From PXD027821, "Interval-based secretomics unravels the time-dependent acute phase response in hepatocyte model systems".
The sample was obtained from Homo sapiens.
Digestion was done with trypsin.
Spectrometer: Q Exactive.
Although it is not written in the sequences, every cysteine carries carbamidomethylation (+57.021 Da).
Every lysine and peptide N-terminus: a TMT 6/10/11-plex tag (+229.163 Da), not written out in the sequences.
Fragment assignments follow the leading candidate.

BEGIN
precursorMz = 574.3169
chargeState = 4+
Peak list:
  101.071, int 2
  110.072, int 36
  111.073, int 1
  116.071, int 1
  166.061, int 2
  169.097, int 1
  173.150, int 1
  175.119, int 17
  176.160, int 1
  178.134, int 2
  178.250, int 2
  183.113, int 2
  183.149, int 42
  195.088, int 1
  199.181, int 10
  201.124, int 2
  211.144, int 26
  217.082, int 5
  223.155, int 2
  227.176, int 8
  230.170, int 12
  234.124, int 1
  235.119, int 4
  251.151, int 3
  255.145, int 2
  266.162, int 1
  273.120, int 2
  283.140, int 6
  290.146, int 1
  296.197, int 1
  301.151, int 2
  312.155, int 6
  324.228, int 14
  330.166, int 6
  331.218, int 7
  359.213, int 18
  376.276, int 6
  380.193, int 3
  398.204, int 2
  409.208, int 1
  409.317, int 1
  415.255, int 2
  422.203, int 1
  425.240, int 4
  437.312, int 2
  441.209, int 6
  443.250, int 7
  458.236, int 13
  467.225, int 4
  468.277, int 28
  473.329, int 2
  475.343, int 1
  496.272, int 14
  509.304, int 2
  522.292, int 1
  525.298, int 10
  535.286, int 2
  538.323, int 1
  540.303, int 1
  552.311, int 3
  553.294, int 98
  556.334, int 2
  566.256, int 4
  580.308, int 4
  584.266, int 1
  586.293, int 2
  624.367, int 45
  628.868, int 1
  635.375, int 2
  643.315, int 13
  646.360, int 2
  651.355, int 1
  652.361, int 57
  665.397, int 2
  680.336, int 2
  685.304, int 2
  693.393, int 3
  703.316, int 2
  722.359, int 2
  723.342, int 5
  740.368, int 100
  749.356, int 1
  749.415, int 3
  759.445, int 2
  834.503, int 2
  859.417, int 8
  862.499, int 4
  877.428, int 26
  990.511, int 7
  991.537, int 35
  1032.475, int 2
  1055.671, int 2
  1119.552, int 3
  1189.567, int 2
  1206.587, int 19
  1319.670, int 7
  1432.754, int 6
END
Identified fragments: 101.071 immonium Q, 110.072 immonium H, 169.097 internal PA, 175.119 y1, 183.113 internal IS-H2O, 183.149 internal PI-CO, 195.088 internal HG, 199.181 internal IL-CO, 201.124 internal IS, 211.144 internal PI, 217.082 internal SE, 223.155 internal IH-CO, 227.176 internal IL, 230.170 tag ion, 235.119 internal HP, 251.151 internal IH, 273.120 y2-NH3, 283.140 internal PGQ, 290.146 y2, 312.155 internal ISE-H2O, 324.228 internal PIL, 330.166 internal ISE, 331.218 a1, 359.213 b1, 380.193 internal EIH, 437.312 internal PILI, 441.209 y4-NH3, 443.250 internal LISE, 458.236 y4, 467.225 internal SEIH, 468.277 a2, 496.272 b2, 525.298 a3, 535.286 b3-H2O, 553.294 b3, 566.256 internal PGQPAD, 586.293 y5, 624.367 a4, 643.315 y6, 652.361 b4, 722.359 y7-H2O, 723.342 y7-NH3, 740.368 y7, 749.415 b5, 834.503 a6, 859.417 y8-H2O, 862.499 b6, 877.428 y8, 990.511 y9, 1119.552 y10, 1189.567 y11-NH3, 1206.587 y11, 1319.670 y12, 1432.754 y13
Likeliest peptide: EHGVPILISEIHPGQPADR (0.99)
Theoretical neutral mass: 2293.2382 Da; Organism: Homo sapiens; Order not shown by the fragments: P16-A17